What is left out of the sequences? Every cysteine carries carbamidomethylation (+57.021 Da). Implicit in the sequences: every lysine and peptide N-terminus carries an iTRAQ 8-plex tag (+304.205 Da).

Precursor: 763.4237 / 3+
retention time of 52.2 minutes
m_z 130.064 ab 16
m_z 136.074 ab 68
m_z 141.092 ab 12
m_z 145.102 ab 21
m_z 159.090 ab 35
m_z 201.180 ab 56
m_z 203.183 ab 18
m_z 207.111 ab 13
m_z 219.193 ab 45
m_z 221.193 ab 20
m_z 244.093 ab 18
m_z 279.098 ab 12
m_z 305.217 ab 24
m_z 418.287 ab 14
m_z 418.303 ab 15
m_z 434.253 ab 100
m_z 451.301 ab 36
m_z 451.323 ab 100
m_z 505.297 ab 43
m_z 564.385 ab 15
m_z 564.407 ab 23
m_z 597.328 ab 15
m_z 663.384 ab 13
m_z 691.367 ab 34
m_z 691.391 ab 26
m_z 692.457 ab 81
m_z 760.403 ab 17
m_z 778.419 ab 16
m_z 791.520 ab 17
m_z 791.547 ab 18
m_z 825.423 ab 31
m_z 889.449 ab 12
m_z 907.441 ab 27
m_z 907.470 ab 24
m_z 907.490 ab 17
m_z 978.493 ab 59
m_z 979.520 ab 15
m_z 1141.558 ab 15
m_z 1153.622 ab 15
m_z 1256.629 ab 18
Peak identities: 451.323 (y1), 564.407 (y2), 692.457 (y4), 791.520 (y5), 691.391 (y10^2), 434.253 (b1), 505.297 (b2), 691.367 (b3), 907.441 (b5), 978.493 (b6), 1141.558 (b7), 760.403 (b4-18), 889.449 (b5-18), 663.384 (a3), 244.093 (internal DQ), 279.098 (internal YD), 136.074 (imm(Y)), 159.090 (imm(W))
Candidate peptides:
1. EAWSEAYDQLVGAIK, 99%
Chemical formula: C90[13C]14H162N24[15N]2O31
Intensity explained: 60%
Bonds covered: 10 of 14
Neutral mass: 2287.249 Da
Order taken from the database: S4-E5, D8-L10, G12-A13

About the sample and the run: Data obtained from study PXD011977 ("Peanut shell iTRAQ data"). This sample is of Arachis hypogaea origin. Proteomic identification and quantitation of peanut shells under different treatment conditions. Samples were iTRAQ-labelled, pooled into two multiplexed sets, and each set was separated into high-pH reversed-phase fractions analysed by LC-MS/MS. Conditions of this sample: run type: fraction series; material: shell; extract: high-pH reversed-phase peptide fraction; itraq channels: mixed treatment conditions. The proteins had been digested by trypsin. Source instrument: TripleTOF 5600.